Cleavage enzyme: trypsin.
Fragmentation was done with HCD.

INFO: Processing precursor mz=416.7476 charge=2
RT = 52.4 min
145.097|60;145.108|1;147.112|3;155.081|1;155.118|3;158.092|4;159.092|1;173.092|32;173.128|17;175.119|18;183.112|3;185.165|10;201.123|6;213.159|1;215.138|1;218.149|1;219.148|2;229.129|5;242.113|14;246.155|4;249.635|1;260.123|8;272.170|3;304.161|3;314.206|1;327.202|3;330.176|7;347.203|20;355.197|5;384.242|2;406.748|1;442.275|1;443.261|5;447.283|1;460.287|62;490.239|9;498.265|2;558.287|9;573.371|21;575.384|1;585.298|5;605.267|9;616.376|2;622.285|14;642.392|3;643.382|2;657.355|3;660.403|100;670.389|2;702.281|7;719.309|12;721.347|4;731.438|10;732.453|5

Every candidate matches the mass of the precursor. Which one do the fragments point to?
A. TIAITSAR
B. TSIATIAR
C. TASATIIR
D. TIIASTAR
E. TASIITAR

E fits best.

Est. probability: 0.99
Marked peaks: [(660.40, "y6+"), (460.29, "y4+"), (145.10, "a2+"), (173.09, "b2+"), (573.37, "y5+"), (347.20, "y3+"), (175.12, "y1+"), (173.13, "internal SI-CO"), (242.11, "b3-H2O+"), (731.44, "y7+"), (260.12, "b3+"), (330.18, "y3-NH3+"), (201.12, "internal SI"), (229.13, "y2-NH3+"), (355.20, "b4-H2O+"), (443.26, "y4-NH3+"), (246.16, "y2+"), (158.09, "y1-NH3+"), (183.11, "internal SI-H2O"), (642.39, "y6-H2O+"), (643.38, "y6-NH3+"), (155.08, "b2-H2O+"), (215.14, "internal IT"), (442.28, "y4-H2O+"), (314.21, "internal SII")]